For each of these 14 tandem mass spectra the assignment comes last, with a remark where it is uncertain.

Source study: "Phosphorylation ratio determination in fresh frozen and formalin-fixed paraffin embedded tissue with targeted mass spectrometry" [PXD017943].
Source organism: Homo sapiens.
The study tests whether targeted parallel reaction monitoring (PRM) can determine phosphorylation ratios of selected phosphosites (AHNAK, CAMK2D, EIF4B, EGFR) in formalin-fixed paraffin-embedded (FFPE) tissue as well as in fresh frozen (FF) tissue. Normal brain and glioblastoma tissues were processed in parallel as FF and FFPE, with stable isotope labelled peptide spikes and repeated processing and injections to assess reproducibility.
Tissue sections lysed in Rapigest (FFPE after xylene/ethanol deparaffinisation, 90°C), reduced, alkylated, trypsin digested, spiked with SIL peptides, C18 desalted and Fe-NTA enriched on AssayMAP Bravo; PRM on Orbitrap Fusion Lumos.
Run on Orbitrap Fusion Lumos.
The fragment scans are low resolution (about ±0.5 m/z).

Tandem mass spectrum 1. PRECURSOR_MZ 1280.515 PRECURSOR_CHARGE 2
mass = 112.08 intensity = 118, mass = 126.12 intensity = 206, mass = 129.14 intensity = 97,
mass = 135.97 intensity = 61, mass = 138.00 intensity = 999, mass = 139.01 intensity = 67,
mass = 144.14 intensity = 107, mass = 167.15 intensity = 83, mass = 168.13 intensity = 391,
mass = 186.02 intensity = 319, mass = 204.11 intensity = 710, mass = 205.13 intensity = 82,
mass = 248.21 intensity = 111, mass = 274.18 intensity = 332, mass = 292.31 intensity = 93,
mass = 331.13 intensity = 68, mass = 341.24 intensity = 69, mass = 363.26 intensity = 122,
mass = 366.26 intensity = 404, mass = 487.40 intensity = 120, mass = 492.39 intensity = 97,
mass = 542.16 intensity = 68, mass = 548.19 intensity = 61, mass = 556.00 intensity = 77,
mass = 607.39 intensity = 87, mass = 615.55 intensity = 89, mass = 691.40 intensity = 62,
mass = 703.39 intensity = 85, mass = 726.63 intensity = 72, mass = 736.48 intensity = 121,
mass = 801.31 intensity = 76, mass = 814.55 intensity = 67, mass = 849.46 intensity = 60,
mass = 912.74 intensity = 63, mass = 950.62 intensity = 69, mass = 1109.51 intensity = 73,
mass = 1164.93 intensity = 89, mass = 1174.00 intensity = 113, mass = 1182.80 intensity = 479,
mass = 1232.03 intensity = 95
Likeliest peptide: unknown

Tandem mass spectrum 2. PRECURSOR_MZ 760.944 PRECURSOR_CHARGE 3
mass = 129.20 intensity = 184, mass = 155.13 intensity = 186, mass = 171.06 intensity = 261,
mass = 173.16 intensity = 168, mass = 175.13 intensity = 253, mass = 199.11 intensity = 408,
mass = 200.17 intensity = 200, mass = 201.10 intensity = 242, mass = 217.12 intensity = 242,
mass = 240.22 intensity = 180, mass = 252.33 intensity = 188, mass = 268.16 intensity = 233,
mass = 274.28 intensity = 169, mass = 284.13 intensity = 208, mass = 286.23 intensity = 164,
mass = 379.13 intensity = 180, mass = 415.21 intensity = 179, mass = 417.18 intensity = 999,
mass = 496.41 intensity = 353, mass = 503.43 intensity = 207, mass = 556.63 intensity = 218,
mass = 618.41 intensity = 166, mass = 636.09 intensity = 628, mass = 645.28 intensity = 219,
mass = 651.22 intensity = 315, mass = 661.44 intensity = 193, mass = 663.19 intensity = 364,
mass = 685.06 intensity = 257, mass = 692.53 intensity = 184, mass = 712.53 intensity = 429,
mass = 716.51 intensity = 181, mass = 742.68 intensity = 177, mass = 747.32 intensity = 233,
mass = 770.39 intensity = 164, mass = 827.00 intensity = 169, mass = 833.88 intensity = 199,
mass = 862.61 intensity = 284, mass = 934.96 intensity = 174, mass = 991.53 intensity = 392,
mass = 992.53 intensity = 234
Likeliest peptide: ESSES[+79.9663]TNT[+79.9663]T[+79.9663]IEDEDTKVR (20%) / ESSEST[+79.9663]NT[+79.9663]T[+79.9663]IEDEDTKVR (10%) / ESSES[+79.9663]T[+79.9663]NT[+79.9663]TIEDEDTKVR (10%) / ESS[+79.9663]ESTNT[+79.9663]T[+79.9663]IEDEDTKVR (10%)
Fragment assignments (first sequence):
y1: 175.13
b2-H2O: 199.11
b2: 217.12
y4^2: 252.33
y2: 274.28
b3-H2O: 286.23
b4-H2O: 415.21
y8^2: 496.41
y4: 503.43
y5: 618.41
b11-H3PO4^2: 661.44
y11-H3PO4^2: 685.06
y6: 747.32
y7: 862.61
y8: 991.53
y8 13C: 992.53

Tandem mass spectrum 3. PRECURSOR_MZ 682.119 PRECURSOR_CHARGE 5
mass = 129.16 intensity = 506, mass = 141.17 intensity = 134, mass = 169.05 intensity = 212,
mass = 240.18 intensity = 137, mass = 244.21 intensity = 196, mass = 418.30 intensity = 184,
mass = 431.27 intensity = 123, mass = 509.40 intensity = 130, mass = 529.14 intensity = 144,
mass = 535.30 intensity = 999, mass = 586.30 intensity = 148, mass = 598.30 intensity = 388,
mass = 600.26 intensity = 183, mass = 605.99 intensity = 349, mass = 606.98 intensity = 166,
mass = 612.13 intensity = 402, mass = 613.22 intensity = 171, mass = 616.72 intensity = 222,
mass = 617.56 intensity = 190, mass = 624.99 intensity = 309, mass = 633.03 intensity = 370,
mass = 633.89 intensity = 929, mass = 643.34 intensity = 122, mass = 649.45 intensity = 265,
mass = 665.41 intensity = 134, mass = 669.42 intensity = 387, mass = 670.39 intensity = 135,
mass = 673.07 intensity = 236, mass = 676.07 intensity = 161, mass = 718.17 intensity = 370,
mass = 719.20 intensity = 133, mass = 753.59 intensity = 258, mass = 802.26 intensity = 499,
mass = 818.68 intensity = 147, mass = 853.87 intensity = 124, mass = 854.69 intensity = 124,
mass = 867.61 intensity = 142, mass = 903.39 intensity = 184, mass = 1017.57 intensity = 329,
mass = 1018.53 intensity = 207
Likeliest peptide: unidentified

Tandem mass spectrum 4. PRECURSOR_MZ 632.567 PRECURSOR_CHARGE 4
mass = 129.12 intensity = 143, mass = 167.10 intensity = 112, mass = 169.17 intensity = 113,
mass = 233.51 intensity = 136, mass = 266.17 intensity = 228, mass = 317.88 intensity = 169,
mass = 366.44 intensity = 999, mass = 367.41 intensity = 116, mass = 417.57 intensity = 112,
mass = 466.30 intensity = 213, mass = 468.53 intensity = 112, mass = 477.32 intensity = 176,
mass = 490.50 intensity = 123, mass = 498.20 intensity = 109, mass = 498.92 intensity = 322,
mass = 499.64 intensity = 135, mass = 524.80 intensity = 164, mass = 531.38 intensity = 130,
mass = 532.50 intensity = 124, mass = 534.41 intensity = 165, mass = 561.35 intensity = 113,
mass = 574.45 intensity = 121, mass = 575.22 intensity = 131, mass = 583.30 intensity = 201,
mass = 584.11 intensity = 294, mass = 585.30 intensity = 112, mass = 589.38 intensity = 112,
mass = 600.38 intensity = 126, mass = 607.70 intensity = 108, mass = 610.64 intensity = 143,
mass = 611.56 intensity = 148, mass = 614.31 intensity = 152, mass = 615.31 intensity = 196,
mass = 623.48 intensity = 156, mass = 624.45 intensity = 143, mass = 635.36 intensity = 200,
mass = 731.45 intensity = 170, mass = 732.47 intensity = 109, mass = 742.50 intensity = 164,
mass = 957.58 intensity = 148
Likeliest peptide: unassigned

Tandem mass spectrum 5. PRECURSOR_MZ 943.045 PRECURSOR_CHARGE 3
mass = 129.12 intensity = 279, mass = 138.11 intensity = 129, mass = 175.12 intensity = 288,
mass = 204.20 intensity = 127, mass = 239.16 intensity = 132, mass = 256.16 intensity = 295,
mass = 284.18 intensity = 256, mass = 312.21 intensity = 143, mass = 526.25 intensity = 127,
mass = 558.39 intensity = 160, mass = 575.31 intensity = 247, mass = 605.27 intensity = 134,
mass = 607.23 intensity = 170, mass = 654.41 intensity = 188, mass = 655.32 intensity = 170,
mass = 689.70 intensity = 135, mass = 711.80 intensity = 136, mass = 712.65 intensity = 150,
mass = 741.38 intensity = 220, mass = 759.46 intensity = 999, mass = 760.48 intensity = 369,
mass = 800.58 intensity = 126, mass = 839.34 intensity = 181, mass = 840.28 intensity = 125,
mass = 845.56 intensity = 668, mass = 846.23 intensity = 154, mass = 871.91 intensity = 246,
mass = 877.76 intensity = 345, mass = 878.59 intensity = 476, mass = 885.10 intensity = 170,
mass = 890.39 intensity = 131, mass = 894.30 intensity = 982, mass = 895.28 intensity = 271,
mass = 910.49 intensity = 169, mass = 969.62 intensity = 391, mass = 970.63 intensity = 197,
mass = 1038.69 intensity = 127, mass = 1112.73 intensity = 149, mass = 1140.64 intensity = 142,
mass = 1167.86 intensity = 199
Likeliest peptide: no peptide assigned

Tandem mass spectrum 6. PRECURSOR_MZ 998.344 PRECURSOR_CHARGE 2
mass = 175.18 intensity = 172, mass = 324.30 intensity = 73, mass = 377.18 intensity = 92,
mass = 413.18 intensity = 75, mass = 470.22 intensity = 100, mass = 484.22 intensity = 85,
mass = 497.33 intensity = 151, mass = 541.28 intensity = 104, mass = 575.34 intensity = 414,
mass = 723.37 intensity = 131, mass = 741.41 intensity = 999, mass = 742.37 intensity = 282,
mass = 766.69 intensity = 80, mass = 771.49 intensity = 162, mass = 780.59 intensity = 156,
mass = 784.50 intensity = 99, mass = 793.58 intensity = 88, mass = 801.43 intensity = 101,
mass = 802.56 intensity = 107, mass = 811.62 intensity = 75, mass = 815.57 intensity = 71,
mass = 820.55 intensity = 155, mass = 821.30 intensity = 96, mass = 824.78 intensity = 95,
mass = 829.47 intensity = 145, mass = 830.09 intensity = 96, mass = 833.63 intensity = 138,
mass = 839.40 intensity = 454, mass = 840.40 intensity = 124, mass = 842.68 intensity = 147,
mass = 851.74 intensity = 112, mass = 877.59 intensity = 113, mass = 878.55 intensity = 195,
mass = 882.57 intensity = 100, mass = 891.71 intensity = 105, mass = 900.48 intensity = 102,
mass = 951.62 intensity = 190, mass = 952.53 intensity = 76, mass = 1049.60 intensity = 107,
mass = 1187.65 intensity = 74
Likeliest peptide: TS[+79.9663]SKES[+79.9663]S[+79.9663]PIPS[+79.9663]PTSDR (30%) / TSS[+79.9663]KES[+79.9663]S[+79.9663]PIPS[+79.9663]PTSDR (20%) / T[+79.9663]SSKES[+79.9663]S[+79.9663]PIPS[+79.9663]PTSDR (20%) / TS[+79.9663]S[+79.9663]KESS[+79.9663]PIPS[+79.9663]PTSDR (5%)
Fragment assignments (first sequence):
y1: 175.18
y3: 377.18
b4: 484.22
y5: 575.34
y7-H3PO4: 741.41
y6: 742.37
y14-H3PO4^2: 815.57
y7: 839.40
y7 13C: 840.40
y9-H3PO4: 951.62
y9: 1049.60

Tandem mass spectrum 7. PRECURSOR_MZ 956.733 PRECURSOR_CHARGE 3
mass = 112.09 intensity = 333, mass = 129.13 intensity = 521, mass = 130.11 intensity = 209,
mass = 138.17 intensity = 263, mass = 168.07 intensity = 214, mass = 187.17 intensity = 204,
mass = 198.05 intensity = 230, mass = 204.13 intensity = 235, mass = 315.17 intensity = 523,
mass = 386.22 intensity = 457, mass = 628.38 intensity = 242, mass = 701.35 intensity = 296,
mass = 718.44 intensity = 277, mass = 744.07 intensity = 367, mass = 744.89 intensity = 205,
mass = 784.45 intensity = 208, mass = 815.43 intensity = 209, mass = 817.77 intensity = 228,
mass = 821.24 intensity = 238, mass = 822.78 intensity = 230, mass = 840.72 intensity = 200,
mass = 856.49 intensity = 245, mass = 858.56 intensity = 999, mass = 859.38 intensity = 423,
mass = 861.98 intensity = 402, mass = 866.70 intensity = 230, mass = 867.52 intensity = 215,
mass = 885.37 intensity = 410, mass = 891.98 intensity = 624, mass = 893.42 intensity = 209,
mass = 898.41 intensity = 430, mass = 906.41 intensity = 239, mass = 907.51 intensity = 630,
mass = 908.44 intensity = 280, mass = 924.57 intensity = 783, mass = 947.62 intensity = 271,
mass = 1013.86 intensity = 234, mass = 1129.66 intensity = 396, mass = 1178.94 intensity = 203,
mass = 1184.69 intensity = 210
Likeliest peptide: no reliable match

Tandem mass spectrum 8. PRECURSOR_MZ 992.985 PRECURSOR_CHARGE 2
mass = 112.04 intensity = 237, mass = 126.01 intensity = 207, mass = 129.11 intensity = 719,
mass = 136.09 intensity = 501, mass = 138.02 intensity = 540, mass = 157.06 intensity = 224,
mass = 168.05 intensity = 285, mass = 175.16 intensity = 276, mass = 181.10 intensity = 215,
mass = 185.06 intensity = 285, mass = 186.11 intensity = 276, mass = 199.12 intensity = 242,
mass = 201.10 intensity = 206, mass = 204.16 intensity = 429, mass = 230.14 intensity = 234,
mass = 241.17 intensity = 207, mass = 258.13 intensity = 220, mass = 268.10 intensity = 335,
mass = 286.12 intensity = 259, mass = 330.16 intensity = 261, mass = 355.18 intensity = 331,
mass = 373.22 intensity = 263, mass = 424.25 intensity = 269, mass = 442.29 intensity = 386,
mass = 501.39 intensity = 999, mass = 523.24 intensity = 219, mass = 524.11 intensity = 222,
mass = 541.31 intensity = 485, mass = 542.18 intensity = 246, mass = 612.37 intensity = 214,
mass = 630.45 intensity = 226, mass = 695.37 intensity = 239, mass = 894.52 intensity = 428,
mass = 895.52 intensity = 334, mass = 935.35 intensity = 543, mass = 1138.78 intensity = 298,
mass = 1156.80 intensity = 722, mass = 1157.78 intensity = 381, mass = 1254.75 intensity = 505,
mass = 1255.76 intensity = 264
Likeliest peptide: none found

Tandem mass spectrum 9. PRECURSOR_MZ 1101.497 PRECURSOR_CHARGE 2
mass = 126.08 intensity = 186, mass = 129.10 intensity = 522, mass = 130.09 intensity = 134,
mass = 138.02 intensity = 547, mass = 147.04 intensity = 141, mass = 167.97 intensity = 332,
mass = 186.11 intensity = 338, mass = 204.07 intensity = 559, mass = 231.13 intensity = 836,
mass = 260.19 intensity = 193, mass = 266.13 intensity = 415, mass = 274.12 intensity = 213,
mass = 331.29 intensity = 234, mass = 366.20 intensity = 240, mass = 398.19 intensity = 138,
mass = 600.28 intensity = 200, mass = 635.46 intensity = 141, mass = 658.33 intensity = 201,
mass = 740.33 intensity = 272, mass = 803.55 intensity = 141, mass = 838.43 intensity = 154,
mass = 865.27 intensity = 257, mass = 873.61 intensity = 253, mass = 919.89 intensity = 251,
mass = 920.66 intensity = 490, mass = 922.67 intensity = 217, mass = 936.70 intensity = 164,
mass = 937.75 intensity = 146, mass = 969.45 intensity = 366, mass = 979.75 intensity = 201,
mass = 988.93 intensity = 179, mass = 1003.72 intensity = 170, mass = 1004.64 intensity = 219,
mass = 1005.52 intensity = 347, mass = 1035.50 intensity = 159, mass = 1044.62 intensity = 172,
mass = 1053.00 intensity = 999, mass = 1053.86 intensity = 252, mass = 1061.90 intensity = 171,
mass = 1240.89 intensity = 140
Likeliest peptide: KHPGGGESDAS[+79.9663]PEAGSGGGGVALK (75%) / KHPGGGESDASPEAGS[+79.9663]GGGGVALK (15%)
Source protein: Large neutral amino acids transporter small subunit 2 (SLC7A8, Q9UHI5)
Protein positions: 14-37
Taxon: Homo sapiens
Fragment assignments (first sequence):
y1-H2O: 129.10
y1: 147.04
y2: 260.19
b2: 266.13
y3: 331.29
a7: 635.46
y8: 658.33
b9: 865.27
y11: 873.61
y22-H3PO4^2: 919.89
y21^2: 920.66
b21^2 or b10: 936.70
b23-H3PO4^2: 979.75
b11-H3PO4: 1005.52
parent-H3PO4^2: 1053.00

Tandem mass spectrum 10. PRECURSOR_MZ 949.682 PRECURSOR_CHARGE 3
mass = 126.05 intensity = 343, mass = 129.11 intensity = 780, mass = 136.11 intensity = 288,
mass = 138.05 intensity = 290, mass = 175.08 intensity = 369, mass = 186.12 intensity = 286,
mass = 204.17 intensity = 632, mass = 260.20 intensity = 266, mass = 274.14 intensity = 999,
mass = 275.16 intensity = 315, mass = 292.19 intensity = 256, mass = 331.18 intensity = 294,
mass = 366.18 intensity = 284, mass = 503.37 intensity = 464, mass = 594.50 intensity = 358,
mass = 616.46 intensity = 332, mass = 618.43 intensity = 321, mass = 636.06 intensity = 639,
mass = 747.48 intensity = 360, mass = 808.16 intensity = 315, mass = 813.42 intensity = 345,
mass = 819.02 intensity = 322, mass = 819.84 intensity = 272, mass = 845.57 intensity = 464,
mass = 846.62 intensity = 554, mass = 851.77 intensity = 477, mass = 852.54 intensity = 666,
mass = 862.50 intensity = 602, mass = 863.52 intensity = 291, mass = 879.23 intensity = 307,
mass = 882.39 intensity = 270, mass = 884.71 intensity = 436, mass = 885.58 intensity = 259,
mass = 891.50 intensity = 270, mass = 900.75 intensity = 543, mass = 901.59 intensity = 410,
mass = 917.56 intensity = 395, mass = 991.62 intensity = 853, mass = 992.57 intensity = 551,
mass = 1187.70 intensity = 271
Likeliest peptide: SDGVKES[+79.9663]S[+79.9663]ES[+79.9663]TNTT[+79.9663]IEDEDTKVR (20%) / SDGVKES[+79.9663]S[+79.9663]EST[+79.9663]NTT[+79.9663]IEDEDTKVR (10%) / SDGVKES[+79.9663]SES[+79.9663]T[+79.9663]NTT[+79.9663]IEDEDTKVR (10%) / SDGVKESS[+79.9663]ES[+79.9663]T[+79.9663]NTT[+79.9663]IEDEDTKVR (10%)
Fragment assignments (first sequence):
y2^2: 138.05
y1 or a2: 175.08
b2-NH3: 186.12
b3: 260.20
y2: 274.14
a4: 331.18
y4: 503.37
b6: 616.46
y5: 618.43
y6: 747.48
y7: 862.50
y7 13C: 863.52
y21^3: 882.39
y14^2: 884.71
y15-H3PO4^2: 900.75
y8: 991.62
y8 13C: 992.57
y10-H3PO4: 1187.70

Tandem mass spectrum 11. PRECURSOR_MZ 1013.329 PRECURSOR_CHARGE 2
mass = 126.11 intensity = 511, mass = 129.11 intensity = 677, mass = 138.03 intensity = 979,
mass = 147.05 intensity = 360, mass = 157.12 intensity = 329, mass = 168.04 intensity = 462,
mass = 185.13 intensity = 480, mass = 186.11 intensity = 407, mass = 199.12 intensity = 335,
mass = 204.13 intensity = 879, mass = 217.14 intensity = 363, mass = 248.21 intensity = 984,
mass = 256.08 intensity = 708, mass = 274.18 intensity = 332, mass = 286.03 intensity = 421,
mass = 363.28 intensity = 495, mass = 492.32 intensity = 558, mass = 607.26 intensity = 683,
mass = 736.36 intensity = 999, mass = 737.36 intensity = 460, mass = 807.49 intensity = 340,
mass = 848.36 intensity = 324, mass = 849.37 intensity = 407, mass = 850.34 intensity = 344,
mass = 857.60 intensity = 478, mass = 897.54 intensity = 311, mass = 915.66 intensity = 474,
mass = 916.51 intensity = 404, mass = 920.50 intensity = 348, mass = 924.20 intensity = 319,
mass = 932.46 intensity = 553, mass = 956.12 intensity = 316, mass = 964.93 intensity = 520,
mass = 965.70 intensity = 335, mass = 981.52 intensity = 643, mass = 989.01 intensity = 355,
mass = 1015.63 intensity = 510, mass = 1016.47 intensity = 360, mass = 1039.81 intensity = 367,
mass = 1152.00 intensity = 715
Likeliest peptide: ESS[+79.9663]ES[+79.9663]TNTT[+79.9663]IEDEDTK (15%) / ESSES[+79.9663]T[+79.9663]NTT[+79.9663]IEDEDTK (10%) / ESS[+79.9663]ES[+79.9663]T[+79.9663]NTTIEDEDTK (10%) / ESS[+79.9663]EST[+79.9663]NTT[+79.9663]IEDEDTK (10%)
Fragment assignments (first sequence):
y1-H2O: 129.11
y1: 147.05
b2-H2O: 199.12
b2: 217.14
y2: 248.21
y3: 363.28
y4: 492.32
y5: 607.26
y6: 736.36
y6 13C: 737.36
y7: 849.37
y8-H3PO4: 932.46

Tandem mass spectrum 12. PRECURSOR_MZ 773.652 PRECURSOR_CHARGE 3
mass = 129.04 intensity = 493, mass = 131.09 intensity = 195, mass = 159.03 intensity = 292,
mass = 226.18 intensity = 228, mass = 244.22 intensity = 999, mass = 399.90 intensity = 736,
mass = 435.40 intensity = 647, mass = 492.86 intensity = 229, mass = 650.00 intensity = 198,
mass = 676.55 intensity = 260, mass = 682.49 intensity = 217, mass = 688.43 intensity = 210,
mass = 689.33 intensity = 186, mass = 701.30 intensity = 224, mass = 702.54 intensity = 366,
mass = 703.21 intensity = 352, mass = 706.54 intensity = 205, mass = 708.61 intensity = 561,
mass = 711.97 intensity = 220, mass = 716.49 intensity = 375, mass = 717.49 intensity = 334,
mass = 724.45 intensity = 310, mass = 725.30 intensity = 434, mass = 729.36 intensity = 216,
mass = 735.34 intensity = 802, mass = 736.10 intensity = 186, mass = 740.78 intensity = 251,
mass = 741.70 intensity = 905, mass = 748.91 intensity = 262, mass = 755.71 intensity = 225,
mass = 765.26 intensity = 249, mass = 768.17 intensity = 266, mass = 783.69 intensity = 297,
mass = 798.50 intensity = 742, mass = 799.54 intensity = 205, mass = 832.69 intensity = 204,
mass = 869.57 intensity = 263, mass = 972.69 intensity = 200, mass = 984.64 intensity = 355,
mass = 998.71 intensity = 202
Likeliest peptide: ASTDNS[+79.9663]PSS[+79.9663]KAEDAPAKEEPK (40%) / ASTDNS[+79.9663]PS[+79.9663]SKAEDAPAKEEPK (30%) / AST[+79.9663]DNSPSS[+79.9663]KAEDAPAKEEPK (10%) / AST[+79.9663]DNS[+79.9663]PSSKAEDAPAKEEPK (5%)
Source protein: Neuromodulin (GAP43, P17677)
Protein positions: 146-166
Taxon: Homo sapiens
Fragment assignments (first sequence):
a2: 131.09
b2: 159.03
y2-H2O: 226.18
y2: 244.22
y7^2: 399.90
y8^2: 435.40
y9^2: 492.86
b18^3: 650.00
y6: 701.30
y15-H3PO4^2 or y14^2: 783.69
y7: 798.50
y7 13C: 799.54
y15^2: 832.69
y8: 869.57
y9: 984.64

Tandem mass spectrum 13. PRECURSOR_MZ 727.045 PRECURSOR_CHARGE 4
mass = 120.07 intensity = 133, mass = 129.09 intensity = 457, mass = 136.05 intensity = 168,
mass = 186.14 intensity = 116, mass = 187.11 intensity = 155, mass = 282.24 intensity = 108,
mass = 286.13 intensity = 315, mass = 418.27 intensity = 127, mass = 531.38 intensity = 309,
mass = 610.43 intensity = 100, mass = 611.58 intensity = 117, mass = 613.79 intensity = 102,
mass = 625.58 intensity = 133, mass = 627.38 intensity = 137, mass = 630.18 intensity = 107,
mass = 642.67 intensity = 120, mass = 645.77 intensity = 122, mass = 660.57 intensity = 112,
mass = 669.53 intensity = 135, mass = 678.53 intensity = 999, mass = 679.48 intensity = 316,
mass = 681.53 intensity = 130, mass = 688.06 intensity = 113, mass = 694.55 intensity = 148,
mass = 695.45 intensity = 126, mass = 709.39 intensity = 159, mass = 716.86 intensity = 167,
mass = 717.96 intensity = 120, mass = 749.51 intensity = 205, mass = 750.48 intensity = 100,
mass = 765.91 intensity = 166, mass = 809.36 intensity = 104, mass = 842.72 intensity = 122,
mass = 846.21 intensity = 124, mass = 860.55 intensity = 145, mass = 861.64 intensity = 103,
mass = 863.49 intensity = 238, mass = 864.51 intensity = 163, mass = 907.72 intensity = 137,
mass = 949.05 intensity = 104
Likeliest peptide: unidentified

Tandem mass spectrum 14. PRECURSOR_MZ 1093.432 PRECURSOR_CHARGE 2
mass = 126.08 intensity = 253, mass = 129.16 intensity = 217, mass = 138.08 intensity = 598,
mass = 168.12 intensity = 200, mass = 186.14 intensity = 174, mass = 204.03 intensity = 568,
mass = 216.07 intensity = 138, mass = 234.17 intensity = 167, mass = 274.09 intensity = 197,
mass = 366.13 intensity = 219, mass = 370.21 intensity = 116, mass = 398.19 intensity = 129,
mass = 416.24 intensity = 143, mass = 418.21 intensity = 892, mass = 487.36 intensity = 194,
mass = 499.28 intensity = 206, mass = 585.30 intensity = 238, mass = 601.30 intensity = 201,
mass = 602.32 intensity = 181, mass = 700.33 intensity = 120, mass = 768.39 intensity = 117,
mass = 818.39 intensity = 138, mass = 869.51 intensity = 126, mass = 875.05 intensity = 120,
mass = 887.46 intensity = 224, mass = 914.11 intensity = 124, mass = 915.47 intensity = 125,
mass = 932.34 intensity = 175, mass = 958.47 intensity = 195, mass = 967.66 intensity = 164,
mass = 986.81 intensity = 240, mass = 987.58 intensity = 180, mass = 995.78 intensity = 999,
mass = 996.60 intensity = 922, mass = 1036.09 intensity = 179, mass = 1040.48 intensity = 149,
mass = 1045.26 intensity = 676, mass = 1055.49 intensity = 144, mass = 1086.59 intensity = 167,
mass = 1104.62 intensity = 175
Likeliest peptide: AGSAETESATKAST[+79.9663]DNS[+79.9663]PSSK (45%) / AGSAETESATKAS[+79.9663]TDNS[+79.9663]PSSK (45%)
Source protein: Neuromodulin (GAP43, P17677)
Protein positions: 135-155
Taxon: Homo sapiens
Fragment assignments (first sequence):
b2: 129.16
b3: 216.07
y2: 234.17
b5-H2O: 398.19
b5: 416.24
y4: 418.21
y5-H3PO4: 487.36
b6-H2O: 499.28
y5: 585.30
y6-H3PO4: 601.30
b10-H2O: 887.46
y10-H3PO4: 1055.49
b12-H2O: 1086.59
b12: 1104.62